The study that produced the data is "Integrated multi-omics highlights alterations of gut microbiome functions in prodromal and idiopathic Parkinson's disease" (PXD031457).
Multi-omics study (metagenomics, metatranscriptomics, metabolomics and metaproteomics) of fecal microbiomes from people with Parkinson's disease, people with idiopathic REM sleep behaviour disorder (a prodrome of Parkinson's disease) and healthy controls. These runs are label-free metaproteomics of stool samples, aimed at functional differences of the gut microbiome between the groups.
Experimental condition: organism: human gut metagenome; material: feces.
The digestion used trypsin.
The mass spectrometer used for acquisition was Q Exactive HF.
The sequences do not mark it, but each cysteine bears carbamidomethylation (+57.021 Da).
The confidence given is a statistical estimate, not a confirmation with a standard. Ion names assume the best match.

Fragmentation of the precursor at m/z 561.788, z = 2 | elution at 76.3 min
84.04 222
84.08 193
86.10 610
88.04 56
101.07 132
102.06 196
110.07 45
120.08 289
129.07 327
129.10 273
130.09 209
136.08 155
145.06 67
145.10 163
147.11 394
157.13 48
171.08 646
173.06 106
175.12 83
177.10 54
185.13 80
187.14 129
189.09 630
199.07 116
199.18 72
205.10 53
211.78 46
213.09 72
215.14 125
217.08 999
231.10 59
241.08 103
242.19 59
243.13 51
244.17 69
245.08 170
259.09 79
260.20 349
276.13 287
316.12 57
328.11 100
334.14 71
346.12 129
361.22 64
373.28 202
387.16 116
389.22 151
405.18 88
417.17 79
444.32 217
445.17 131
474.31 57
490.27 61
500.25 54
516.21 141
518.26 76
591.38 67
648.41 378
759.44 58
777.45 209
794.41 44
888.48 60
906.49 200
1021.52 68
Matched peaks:
217.08 b(2)+
189.09 a(2)+
86.10 Imm-L/I
147.11 y(1)+
648.41 y(6)+
260.20 y(2)+
120.08 Imm-F
276.13 int. GFA
129.10 y(1)-H2O+
84.04 Imm-E-H2O
444.32 y(4)+
130.09 y(1)-NH3+
777.45 y(7)+
373.28 y(3)+
906.49 y(8)+
102.06 Imm-E
84.08 Imm-K-NH3
245.08 int. DE
389.22 int. GFAL
346.12 b(3)+
199.07 b(2)-H2O+
241.08 int. EE-H2O
328.11 b(3)-H2O+
405.18 int. EGFA
185.13 int. AL
259.09 int. EE
334.14 int. EGF
1021.52 y(9)+
591.38 y(5)+
888.48 y(8)-H2O+
242.19 y(2)-H2O+
231.10 int. EE-CO
759.44 y(7)-H2O+
316.12 int. EEG
88.04 Imm-D
177.10 int. GF-CO
205.10 int. GF
157.13 int. AL-CO
Call: TDEEGFALLK
Confidence: confident, 99%
Elemental formula: C50H79N11O18
Theoretical neutral mass: 1121.5605 Da
Matched intensity: 71%
Bond coverage: 9 of 9
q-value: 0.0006
Neutral mass: 1121.561 Da